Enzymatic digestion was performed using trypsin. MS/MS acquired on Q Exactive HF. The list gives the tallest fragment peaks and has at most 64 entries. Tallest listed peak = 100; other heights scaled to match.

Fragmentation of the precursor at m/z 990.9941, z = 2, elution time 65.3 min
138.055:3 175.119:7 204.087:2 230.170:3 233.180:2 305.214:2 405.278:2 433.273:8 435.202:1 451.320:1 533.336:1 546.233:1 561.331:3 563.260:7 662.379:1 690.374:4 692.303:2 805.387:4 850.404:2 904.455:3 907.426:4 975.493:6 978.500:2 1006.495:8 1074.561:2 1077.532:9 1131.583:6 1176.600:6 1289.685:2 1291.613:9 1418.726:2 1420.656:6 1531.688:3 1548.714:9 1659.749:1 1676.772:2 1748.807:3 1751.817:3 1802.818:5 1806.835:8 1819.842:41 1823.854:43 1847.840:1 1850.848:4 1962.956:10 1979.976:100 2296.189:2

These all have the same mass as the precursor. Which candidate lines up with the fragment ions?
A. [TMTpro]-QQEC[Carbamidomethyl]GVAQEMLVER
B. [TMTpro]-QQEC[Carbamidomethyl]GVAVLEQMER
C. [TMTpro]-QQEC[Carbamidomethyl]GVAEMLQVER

Best fit: B
Compare the matched b and y ions: 16 for A, 22 for B and 16 for C.

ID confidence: almost certain
Annotated peaks: 175.119 [y1] | 305.214 [tag ion] | 405.278 [a1] | 433.273 [b1] | 435.202 [y3] | 533.336 [a2] | 546.233 [y4-17] | 561.331 [b2] | 563.260 [y4] | 662.379 [a3] | 690.374 [b3] | 692.303 [y5] | 805.387 [y6] | 850.404 [b4] | 904.455 [y7] | 907.426 [b5] | 975.493 [y8] | 978.500 [a6] | 1006.495 [b6] | 1074.561 [y9] | 1077.532 [b7] | 1131.583 [y10] | 1176.600 [b8] | 1289.685 [b9] | 1291.613 [y11] | 1418.726 [b10] | 1420.656 [y12] | 1531.688 [y13-17] | 1548.714 [y13]